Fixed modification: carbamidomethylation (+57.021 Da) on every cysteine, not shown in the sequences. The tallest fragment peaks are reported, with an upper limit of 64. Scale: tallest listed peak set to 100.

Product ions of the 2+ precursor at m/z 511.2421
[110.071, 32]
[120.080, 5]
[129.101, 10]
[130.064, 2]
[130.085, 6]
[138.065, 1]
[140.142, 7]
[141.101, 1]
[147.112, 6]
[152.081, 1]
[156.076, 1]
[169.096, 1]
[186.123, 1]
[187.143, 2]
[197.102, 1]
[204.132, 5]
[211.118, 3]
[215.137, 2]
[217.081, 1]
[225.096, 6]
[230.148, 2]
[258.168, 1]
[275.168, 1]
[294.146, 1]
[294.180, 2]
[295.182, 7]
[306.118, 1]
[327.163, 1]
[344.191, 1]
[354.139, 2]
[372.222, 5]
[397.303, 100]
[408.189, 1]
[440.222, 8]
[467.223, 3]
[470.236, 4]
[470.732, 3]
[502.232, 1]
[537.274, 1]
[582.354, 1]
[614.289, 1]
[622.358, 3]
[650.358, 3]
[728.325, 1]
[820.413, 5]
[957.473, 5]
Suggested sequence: HSEIFNM(+15.99)K (confidence 0.50); else HSELFNM(+15.99)K (confidence 0.50)
These differ only by I and L, which have the same mass.
Fragment ions (first sequence): imm H 110.071, imm F 120.080, y1-H2O+ 129.101, y1-NH3+ 130.085, y1+ 147.112, a2+ 197.102, b2+ 225.096, y2-CH4SO+ 230.148, y2+ 294.146, y3-CH4SO+ 344.191, b3+ 354.139, y3+ 408.189, b4+ 467.223, precursor-H2O++ 502.232, b5+ 614.289, b6+ 728.325, y7-CH4SO+ 820.413

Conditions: Proteins were cut into peptides with trypsin. These spectra were measured on Q Exactive. Fragment peaks have been charge-reduced to 1+ wherever their charge could be determined.